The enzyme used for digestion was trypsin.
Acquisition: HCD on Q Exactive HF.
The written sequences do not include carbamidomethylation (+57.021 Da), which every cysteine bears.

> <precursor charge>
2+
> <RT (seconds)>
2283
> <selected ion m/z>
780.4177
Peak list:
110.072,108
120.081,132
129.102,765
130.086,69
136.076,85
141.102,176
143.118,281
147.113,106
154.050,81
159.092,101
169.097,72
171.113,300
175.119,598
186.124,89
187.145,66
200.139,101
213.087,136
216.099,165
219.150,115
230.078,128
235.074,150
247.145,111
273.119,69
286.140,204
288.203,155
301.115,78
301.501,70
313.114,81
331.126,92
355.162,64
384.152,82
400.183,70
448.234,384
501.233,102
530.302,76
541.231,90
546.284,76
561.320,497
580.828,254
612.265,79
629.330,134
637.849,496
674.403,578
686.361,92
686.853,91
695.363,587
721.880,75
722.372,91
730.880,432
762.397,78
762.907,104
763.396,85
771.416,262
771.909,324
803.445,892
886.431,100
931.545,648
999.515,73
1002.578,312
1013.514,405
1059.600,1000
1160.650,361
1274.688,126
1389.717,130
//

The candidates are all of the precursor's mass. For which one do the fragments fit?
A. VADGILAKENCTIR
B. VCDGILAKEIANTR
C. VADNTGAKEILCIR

C (VADNTGAKEILCIR).

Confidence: 99%
Peaks accounted for: {"y1": 175.119, "y2": 288.203, "y3": 448.234, "y4": 561.320, "y5": 674.403, "y6": 803.445, "y7": 931.545, "y8": 1002.578, "y9": 1059.600, "y9++": 530.302, "y10": 1160.650, "y10++": 580.828, "y11": 1274.688, "y11++": 637.849, "y12": 1389.717, "y12++": 695.363, "y13++": 730.880, "b2": 171.113, "b3": 286.140, "b4": 400.183, "b5": 501.233, "b9": 886.431, "b10": 999.515, "y11-NH3++": 629.330, "y12-H2O++": 686.361, "y12-NH3++": 686.853, "y13-H2O++": 721.880, "y13-NH3++": 722.372, "b6-NH3": 541.231, "b7-NH3": 612.265, "a2": 143.118, "prec-H2O++": 771.416, "prec-NH3++": 771.909, "AK internal": 200.139, "NT internal": 216.099, "DN internal": 230.078, "NTG internal": 273.119, "ADN internal": 301.115, "DNT-H2O internal": 313.114, "DNT internal": 331.126}